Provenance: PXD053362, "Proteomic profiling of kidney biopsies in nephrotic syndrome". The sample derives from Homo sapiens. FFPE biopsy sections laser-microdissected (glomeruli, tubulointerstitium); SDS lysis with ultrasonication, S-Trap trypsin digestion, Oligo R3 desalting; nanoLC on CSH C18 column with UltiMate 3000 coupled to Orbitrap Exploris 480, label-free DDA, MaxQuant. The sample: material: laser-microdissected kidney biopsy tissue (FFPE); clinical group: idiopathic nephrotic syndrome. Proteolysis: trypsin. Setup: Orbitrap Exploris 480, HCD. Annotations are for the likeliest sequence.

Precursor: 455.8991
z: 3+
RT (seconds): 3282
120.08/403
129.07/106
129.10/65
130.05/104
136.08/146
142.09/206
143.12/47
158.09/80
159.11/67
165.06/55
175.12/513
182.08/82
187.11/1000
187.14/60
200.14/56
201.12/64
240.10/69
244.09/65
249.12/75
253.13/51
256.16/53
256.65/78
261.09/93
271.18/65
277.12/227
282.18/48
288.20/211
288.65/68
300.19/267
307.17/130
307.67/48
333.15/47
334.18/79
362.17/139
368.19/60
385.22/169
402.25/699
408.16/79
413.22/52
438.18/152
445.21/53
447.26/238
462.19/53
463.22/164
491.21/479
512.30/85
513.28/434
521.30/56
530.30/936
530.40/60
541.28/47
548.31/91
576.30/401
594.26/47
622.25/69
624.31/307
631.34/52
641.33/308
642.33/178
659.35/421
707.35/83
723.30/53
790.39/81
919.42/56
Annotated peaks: 120.08: Imm-F, 142.09: b2-NH3++, 158.09: y1-NH3, 175.12: y1, 249.12: FE-CO internal, 261.09: EM internal, 271.18: y2-NH3, 277.12: FE internal, 282.18: b2-H2O, 288.20: y2, 288.65: b4++, 300.19: b2, 385.22: y3-NH3, 402.25: y3, 408.16: FEM internal, 445.21: K[+58.0055]FE-H2O internal, 447.26: b3, 463.22: K[+58.0055]FE internal, 512.30: y4-H2O, 513.28: y4-NH3, 530.30: y4, 548.31: a4, 576.30: b4, 594.26: K[+58.0055]FEM internal, 641.33: y5-H2O, 642.33: y5-NH3, 659.35: y5, 707.35: b5, 790.39: y6, 919.42: y7
Possible sequences: {"IK[+58.0055]FEMEQNLR": "70%"}
Precursor neutral mass: 1364.675 Da